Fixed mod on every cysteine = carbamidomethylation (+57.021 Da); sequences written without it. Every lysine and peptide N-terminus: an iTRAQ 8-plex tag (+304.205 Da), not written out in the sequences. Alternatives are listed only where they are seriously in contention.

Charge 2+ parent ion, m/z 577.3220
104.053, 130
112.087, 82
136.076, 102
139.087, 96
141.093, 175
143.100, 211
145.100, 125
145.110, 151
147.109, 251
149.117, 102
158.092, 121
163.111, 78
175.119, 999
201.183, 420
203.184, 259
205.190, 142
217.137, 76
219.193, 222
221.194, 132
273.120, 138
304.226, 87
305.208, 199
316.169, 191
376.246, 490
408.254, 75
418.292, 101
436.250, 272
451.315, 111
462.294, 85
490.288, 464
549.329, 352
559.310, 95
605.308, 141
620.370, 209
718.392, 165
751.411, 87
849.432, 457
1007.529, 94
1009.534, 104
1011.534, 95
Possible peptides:
1) MLAMIDR | 0.99
Modified residues: only the fixed ones
Molecular formula: C42[13C]7H88N13[15N]O13S2
Monoisotopic mass: 1152.6302 Da
Cleavages seen: 5 of 6
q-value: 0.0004
Protein: Polyphosphate kinase (ppk, B0JFJ0)
Protein's organism: Microcystis aeruginosa
Observed mass: 1152.629 Da
Residues whose order the peaks leave open: I5-D6
Labelled peaks:
104.053, 130 Imm-M
112.087, 82 Imm-R-NH3
136.076, 102 ?
139.087, 96 ?
141.093, 175 ?
143.100, 211 ?
145.100, 125 ?
145.110, 151 ?
147.109, 251 ?
149.117, 102 ?
158.092, 121 y1-NH3
163.111, 78 ?
175.119, 999 y1
201.183, 420 ?
203.184, 259 ?
205.190, 142 ?
217.137, 76 ?
219.193, 222 ?
221.194, 132 ?
273.120, 138 y2-NH3
304.226, 87 ?
305.208, 199 intact tag
316.169, 191 internal LAM
376.246, 490 ?
408.254, 75 a1
418.292, 101 ?
436.250, 272 b1
451.315, 111 ?
462.294, 85 ?
490.288, 464 ?
549.329, 352 b2
559.310, 95 ?
605.308, 141 y5
620.370, 209 b3
718.392, 165 y6
751.411, 87 b4
849.432, 457 ?
1007.529, 94 ?
1009.534, 104 ?
1011.534, 95 ?

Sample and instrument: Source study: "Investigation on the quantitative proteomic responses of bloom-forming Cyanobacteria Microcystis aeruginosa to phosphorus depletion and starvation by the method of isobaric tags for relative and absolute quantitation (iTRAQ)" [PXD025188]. The sample was sourced from Microcystis aeruginosa. Recorded for this sample: strain: FACHB-905; material: cells; medium: BG-11 with varied phosphorus; time: 7 days; mixed conditions: phosphorus 5.4 mg/L (2 replicates), 0.054 mg/L (3 replicates), 0 mg/L (3 replicates); fraction: SCX fraction 5. Proteins were digested with trypsin. Peptides were fragmented with HCD and the spectra were recorded on Q Exactive HF.